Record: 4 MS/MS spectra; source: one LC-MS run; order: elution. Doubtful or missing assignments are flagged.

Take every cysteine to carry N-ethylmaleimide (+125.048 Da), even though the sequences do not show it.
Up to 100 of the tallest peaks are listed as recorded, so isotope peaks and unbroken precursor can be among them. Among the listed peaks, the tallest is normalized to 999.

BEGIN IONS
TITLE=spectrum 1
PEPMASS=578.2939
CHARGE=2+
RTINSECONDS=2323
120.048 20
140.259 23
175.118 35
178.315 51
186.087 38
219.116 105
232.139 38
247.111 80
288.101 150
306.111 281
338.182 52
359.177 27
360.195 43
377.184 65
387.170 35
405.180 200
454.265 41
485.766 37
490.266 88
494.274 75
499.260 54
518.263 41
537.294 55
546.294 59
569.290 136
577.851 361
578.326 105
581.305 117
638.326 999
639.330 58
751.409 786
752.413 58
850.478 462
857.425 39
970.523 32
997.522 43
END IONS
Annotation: 175.118 [y1]; 219.116 [int(M(ox)V-CO)]; 247.111 [int(M(ox)V)]; 288.101 [b3-H2O]; 306.111 [b3]; 338.182 [y2]; 360.195 [int(M(ox)VL)]; 377.184 [a4]; 387.170 [b4-H2O]; 405.180 [b4]; 454.265 [b5-CH4SO]; 490.266 [a5]; 494.274 [y4]; 499.260 [y9 2+]; 518.263 [b5]; 546.294 [p-CH4SO 2+]; 569.290 [p-H2O 2+]; 581.305 [y5]; 638.326 [y6]; 639.330 [y6 isotope]; 751.409 [y7]; 752.413 [y7 isotope]; 850.478 [y8]; 997.522 [y9]
Suggested sequence: GTM(ox)VLGSGVYR (prob. 99%)

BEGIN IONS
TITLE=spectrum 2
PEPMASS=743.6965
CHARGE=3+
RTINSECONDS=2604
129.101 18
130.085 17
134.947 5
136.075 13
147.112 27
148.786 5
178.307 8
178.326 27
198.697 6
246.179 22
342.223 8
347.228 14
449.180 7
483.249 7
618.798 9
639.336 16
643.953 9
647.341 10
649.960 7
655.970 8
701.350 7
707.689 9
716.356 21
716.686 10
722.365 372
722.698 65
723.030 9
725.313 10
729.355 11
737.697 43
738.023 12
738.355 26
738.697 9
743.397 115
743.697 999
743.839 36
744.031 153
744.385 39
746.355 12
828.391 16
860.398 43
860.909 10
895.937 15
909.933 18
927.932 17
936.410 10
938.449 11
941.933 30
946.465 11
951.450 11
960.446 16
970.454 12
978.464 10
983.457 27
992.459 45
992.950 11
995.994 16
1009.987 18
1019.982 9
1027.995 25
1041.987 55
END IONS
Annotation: 129.101 [y1-H2O]; 130.085 [y1-NH3]; 136.075 [imm. Y]; 147.112 [y1]; 246.179 [y2]; 347.228 [y3]; 618.798 [b10 2+]; 639.336 [y11 2+]; 722.365 [p-CH4SO 3+]; 722.698 [p-CH4SO 3+ isotope]; 723.030 [p-CH4SO 3+ 2nd isotope]; 737.697 [p-H2O 3+]; 743.697 [p 3+]; 744.031 [p 3+ isotope]; 746.355 [b13 2+]; 860.398 [b15 2+]; 941.933 [b16 2+]; 983.457 [b17-H2O 2+]; 992.459 [b17 2+]; 1027.995 [y18-H2O 2+]; 1041.987 [b18 2+]
Suggested sequence: RGM(ox)VFSEEQRPGTPMYTVK (prob. 60%); alternatively RGMVFSEEQRPGTPM(ox)YTVK (prob. 30%)
Too few site-determining ions to place the modification firmly.

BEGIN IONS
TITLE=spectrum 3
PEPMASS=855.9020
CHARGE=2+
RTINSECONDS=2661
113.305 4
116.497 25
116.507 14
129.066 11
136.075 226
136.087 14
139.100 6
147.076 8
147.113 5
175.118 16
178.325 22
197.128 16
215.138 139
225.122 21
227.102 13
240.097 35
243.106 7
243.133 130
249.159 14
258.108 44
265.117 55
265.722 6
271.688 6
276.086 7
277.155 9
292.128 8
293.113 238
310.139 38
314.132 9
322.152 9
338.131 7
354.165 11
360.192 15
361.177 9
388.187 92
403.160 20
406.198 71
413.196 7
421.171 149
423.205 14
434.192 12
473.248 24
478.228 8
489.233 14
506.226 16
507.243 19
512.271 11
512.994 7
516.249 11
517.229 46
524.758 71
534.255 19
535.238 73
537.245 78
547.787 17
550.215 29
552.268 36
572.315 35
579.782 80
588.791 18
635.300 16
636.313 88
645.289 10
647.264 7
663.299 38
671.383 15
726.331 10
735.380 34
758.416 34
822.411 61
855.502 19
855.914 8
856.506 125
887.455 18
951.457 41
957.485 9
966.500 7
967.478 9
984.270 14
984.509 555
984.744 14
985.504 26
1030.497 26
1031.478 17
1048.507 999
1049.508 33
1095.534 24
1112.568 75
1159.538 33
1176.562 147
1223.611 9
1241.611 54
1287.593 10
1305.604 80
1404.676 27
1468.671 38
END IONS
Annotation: 136.075 [imm. Y]; 175.118 [y1]; 215.138 [a2]; 225.122 [b2-H2O]; 227.102 [int(PE)]; 240.097 [int(EQ-H2O)]; 243.133 [b2]; 249.159 [int(IY-CO)]; 258.108 [int(EQ)]; 265.117 [int(YE-CO)]; 277.155 [int(IY)]; 293.113 [int(YE)]; 314.132 [int(PES)]; 322.152 [y2]; 388.187 [b3-H2O]; 403.160 [int(YEQ-H2O)]; 406.198 [b3]; 421.171 [int(YEQ)]; 423.205 [y3]; 473.248 [y4-CH4SO]; 507.243 [a4]; 512.271 [int(PESVV)]; 516.249 [y9-NH3 2+]; 517.229 [b4-H2O]; 524.758 [y9 2+]; 534.255 [int(IYEQ)]; 535.238 [b4]; 537.245 [y4]; 572.315 [y5-CH4SO]; 579.782 [y10-H2O 2+]; 588.791 [y10 2+]; 635.300 [a5]; 636.313 [y5]; 645.289 [b5-H2O]; 663.299 [b5]; 671.383 [y6-CH4SO]; 726.331 [y12-NH3 2+]; 735.380 [y6]; 758.416 [y7-CH4SO]; 822.411 [y7]; 887.455 [y8-CH4SO]; 951.457 [y8]; 984.509 [y9-CH4SO]; 985.504 [y9-CH4SO isotope]; 1030.497 [y9-H2O]; 1031.478 [y9-NH3]; 1048.507 [y9]; 1049.508 [y9 isotope]; 1112.568 [y10-CH4SO]; 1159.538 [y10-NH3]; 1176.562 [y10]; 1241.611 [y11-CH4SO]; 1287.593 [y11-H2O]; 1305.604 [y11]; 1404.676 [y12-CH4SO]; 1468.671 [y12]
Suggested sequence: EIYEQPESVVNTM(ox)R (prob. 99%)

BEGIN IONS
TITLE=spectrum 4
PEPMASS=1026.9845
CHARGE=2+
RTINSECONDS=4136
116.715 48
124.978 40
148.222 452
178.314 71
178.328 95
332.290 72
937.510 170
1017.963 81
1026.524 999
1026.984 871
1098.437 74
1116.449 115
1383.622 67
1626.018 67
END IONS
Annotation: 937.510 [y9]; 1017.963 [p-H2O 2+]; 1026.984 [p 2+]; 1098.437 [b10-H2O]; 1116.449 [b10]; 1383.622 [b13]
Suggested sequence: HQDFAEATSEPGLTFAFGK (prob. 60%); alternatively something unlisted (prob. 40%)

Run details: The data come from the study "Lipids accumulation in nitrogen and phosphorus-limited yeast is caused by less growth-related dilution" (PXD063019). The study covers Yarrowia lipolytica and Rhodotorula toruloides. Sample conditions: strain: IFO0880; material: cells; method: label-free data-dependent acquisition, Orbitrap Fusion Lumos. The protease here was trypsin. These are HCD spectra.